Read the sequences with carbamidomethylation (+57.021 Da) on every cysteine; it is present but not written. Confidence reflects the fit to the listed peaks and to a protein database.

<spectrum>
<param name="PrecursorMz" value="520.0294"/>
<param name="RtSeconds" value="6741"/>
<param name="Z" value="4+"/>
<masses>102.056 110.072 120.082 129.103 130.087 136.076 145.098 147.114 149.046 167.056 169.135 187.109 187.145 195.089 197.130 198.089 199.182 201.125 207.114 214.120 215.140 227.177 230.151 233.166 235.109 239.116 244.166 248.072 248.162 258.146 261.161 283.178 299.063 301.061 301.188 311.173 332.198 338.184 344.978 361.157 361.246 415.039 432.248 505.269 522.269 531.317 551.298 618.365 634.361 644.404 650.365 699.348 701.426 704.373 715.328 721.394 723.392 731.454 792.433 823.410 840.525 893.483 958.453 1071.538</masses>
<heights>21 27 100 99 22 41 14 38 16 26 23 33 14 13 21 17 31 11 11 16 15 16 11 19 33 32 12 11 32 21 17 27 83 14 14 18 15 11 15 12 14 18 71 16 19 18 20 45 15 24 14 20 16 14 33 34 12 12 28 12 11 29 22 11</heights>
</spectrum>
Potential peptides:
1) LKDENDVSGLITASCLLTK 99%
PTMs: only the fixed ones | Theoretical neutral mass: 2076.0773 Da | Precursor error: +5.4 ppm | Share of listed intensity explained: 27% | Backbone bonds with an ion: 10 of 18 | Protein match: NADH-cytochrome b5 reductase 2 (MCR1, Q59M70) | Location: 75-93
Peak assignments:
- y1, 147.114
- y2, 248.162
- y3, 361.246
- y5, 634.361
- y6, 721.394
- y7, 792.433
- y8, 893.483
- b6, 715.328
- b9, 958.453
- b10, 1071.538
- y1-H2O, 129.103
- y1-NH3, 130.087
- y2-H2O, 230.151
- y6-NH3, 704.373
- imm(E), 102.056
Likely interfering peptide: THVNVVVIGHVDSGK (3+), giving b2 239.116, b3 338.184, b5 551.298, b6 650.365, y7 699.348

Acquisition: Source organism: Candida albicans. Enzymatic digestion was performed using trypsin. The instrument was LTQ Orbitrap Elite, and the fragmentation method was HCD.